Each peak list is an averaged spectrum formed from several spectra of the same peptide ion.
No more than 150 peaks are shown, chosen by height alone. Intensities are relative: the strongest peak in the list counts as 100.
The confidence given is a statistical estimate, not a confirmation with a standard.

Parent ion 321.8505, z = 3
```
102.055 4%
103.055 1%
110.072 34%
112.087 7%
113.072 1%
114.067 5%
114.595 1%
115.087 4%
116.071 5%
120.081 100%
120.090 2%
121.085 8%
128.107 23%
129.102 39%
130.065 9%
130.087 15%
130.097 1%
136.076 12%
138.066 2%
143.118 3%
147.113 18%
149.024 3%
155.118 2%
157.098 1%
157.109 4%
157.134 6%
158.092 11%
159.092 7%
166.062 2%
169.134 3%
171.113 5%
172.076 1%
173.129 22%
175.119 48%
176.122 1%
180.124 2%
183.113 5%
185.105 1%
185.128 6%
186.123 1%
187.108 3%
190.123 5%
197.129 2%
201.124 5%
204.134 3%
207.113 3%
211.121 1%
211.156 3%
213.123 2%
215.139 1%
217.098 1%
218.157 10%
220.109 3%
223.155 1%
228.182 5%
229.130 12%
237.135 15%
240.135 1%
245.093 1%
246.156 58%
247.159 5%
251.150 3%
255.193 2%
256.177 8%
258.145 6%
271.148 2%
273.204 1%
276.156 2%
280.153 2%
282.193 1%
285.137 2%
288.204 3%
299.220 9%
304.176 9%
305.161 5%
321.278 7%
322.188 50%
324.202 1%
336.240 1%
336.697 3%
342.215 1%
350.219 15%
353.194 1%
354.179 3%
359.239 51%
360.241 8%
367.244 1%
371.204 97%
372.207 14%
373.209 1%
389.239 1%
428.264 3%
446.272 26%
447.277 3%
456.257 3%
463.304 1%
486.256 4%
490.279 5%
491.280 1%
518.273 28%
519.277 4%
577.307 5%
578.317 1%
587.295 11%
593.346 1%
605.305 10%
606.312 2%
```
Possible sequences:
#1 RVDFSLAR | very strong
Elemental formula: C42H70N14O12; Monoisotopic mass: 962.5298 Da; Explained intensity: 59%; Cleavages seen: 6 of 7; Source protein: AMP nucleosidase (amn, P0AE12)
Annotation: 120.081 [b2-NH3^2]; 371.204 [b3]; 246.156 [y2]; 359.239 [y3]; 175.119 [y1]; 518.273 [b4]; 446.272 [y4]; 173.129 [int(SL-CO)]; 372.207 [b3 iso1]; 229.130 [y2-NH3]; 158.092 [y1-NH3]; 587.295 [b5-H2O]; 605.305 [b5]; 360.241 [y3 iso1]; 256.177 [b2]; 112.087 [imm R-NH3]; 185.128 [int(LA)]; 157.134 [int(LA-CO)]; 490.279 [a4]; 228.182 [a2]; 247.159 [y2 iso1]; 577.307 [a5]; 201.124 [int(SL)]; 183.113 [int(SL-H2O)]; 519.277 [b4 iso1]; 157.109 [y1-H2O]; 447.277 [y4 iso1]; 354.179 [b3-NH3]; 428.264 [y4-H2O]; 606.312 [b5 iso1]; 180.124 [y3^2]; 176.122 [y1 iso1]; 578.317 [a5 iso1]; 353.194 [b3-H2O]; 342.215 [y3-NH3]; 593.346 [y5]; 373.209 [b3 iso2]; 491.280 [a4 iso1]

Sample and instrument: The sample originates from Escherichia coli. The method of fragmentation was HCD.